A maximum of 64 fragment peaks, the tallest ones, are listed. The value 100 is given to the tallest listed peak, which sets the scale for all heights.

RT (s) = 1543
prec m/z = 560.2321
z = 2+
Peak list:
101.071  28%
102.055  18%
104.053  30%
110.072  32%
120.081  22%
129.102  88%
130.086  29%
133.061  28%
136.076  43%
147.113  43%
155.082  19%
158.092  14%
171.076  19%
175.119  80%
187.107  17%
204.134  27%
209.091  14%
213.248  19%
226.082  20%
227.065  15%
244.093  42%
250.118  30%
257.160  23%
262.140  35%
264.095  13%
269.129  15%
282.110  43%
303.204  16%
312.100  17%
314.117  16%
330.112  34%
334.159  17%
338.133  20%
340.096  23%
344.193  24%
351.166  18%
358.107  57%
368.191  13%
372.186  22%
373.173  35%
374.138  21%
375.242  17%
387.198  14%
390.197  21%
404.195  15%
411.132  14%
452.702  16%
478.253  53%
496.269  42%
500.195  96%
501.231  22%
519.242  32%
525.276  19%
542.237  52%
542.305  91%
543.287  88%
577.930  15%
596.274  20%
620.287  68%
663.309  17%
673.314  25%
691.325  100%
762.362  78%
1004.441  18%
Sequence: no reliable match
Precursor neutral mass: 1118.450 Da

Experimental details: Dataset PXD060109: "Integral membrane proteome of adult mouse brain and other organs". In terms of species, the sample is from Mus musculus. Sample details: genotype: wild type; material: skeletal muscle; extract: integral membrane fraction (carbonate-extracted); time: adult. The proteins were cleaved with trypsin.